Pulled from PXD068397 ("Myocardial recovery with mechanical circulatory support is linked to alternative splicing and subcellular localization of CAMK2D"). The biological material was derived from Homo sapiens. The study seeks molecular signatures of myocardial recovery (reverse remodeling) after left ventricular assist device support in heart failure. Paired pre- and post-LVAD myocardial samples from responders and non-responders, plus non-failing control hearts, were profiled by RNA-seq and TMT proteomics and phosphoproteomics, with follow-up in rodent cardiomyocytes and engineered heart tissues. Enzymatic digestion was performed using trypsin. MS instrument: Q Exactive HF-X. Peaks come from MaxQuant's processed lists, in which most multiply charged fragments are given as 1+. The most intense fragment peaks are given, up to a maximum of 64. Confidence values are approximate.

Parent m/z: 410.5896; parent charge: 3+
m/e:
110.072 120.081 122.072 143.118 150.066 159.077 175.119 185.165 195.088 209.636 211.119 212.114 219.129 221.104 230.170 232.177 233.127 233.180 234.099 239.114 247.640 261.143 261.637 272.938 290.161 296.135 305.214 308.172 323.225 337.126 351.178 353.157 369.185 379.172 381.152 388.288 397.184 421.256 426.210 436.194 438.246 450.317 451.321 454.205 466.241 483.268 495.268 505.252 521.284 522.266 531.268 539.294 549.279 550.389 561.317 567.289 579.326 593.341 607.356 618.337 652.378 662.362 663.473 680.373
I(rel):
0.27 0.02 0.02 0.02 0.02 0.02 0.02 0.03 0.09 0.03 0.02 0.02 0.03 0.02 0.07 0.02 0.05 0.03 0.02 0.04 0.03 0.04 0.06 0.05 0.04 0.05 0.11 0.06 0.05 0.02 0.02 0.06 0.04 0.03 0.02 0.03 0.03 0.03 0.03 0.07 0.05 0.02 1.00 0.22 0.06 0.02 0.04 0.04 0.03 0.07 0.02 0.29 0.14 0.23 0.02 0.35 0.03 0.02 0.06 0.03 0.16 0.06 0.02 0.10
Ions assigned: 110.07 is immonium H | 159.08 is b2 | 195.09 is internal HG | 211.12 is internal TH-CO | 221.10 is internal TH-H2O | 239.11 is internal TH | 296.14 is internal GTH | 305.21 is cleaved tag | 308.17 is internal HGL | 353.16 is internal GTHG | 379.17 is b4-H2O | 397.18 is b4 | 421.26 is internal HGLL | 426.21 is a5 | 436.19 is b5-H2O | 451.32 is y1 | 454.21 is b5 | 539.29 is a6 | 549.28 is b6-H2O | 550.39 is y2 | 567.29 is b6 | 652.38 is a7 | 662.36 is b7-H2O | 663.47 is y3 | 680.37 is b7
Candidate: TGTHGLLVK[TMTpro]
ID confidence: confident
Mods: a TMTpro tag on K9; Calculated monoisotopic mass: 1228.7464 Da; Precursor error: +0.5 ppm; Source protein: Alpha-2-macroglobulin (A2M, P01023); Location: 508-516; Taxon: Homo sapiens; Observed mass: 1228.747 Da